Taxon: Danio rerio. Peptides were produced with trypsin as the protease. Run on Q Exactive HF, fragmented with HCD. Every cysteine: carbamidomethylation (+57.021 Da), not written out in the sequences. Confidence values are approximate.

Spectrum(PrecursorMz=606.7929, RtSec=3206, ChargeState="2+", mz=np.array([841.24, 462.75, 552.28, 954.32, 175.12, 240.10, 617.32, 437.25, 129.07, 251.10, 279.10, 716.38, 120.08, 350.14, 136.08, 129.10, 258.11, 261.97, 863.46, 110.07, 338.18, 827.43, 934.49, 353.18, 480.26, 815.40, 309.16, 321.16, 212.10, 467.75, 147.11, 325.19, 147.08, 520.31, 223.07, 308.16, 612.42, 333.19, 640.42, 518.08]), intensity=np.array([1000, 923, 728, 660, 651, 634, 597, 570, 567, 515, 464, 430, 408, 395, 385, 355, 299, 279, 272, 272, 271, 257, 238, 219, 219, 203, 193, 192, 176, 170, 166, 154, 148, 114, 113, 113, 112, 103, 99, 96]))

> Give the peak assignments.
y1 at 175.12 | y3 at 333.19 | y4 at 480.26 | y5 at 617.32 | y5^2 at 309.16 | y6 at 716.38 | y7 at 863.46 | y8 at 934.49 | y8^2 at 467.75 | b2 at 279.10 | b3 at 350.14 | a2 at 251.10 | immonium H at 110.07 | immonium F at 120.08 | immonium Y at 136.08

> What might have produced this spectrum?
1. DYAFVHFASR: 99%